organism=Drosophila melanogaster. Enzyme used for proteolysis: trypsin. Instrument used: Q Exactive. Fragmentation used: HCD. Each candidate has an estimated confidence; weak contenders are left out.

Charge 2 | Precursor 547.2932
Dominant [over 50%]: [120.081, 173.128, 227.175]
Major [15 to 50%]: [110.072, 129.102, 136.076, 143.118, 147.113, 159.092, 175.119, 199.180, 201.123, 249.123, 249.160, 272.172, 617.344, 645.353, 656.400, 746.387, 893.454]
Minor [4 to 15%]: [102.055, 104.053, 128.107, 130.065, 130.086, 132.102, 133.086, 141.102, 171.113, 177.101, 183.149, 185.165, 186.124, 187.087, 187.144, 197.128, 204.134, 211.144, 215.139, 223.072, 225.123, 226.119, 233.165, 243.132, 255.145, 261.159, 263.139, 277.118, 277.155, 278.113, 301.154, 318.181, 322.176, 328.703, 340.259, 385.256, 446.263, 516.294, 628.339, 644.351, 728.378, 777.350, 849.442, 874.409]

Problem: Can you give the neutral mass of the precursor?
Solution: The m/z less the proton mass (1.00728), all multiplied by 2, is 1092.572 Da.

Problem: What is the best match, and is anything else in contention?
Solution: SIFETMLPR
Certainty: strong, 90%

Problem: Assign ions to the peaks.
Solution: imm(E) 102.055 | imm(M) 104.053 | imm(F) 120.081 | a2 173.128 | y1 175.119 | b2 201.123 | y2-NH3 255.145 | y2 272.172 | y3 385.256 | y4 516.294 | y5 617.344 | y6-H2O 728.378 | y6 746.387 | y7 893.454